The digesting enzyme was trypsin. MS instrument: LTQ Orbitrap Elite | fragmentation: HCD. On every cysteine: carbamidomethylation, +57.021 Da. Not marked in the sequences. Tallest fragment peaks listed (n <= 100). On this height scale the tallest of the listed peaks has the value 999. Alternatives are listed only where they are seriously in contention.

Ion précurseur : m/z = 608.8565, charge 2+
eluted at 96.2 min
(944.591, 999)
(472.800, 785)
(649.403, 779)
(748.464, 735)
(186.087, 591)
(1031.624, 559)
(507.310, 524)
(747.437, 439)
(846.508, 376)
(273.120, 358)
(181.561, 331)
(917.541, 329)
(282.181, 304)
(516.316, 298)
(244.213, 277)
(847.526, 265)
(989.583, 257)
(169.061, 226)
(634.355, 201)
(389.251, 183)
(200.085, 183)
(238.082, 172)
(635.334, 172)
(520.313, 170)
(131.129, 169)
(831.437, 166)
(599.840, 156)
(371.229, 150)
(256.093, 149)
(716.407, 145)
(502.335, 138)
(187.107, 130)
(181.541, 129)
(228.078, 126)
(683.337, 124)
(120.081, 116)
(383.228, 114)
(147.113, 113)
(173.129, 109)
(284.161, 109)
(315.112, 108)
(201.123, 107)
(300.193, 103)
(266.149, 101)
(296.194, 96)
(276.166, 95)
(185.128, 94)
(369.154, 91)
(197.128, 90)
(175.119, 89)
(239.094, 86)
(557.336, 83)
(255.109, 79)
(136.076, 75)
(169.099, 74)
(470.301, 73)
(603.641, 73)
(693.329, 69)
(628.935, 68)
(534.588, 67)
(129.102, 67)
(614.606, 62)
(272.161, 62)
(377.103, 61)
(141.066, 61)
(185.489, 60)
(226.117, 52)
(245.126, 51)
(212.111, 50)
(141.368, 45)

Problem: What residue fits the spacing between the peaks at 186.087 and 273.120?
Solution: Gap 87.033: serine (S), residue mass 87.032.

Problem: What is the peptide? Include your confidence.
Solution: GQSPVVFILTR
Confidence in the match: firm, 99%

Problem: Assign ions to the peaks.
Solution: 120.08: immonium F; 169.06: b2-NH3; 175.12: y1; 186.09: b2; 197.13: PV internal; 245.13: a3; 255.11: b3-H2O; 256.09: b3-NH3; 266.15: SPV-H2O internal; 273.12: b3; 276.17: y2; 284.16: SPV internal; 296.19: PVV internal; 383.23: SPVV internal; 389.25: y3; 472.80: y8++; 502.34: y4; 507.31: y9-H2O++; 516.32: y9++; 649.40: y5; 748.46: y6; 944.59: y8; 1031.62: y9

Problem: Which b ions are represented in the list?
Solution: b2 and b3.

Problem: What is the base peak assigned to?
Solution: m/z: 944.591 | Ion: y8 | Description: the last 8 residues (PVVFILTR), charge 1+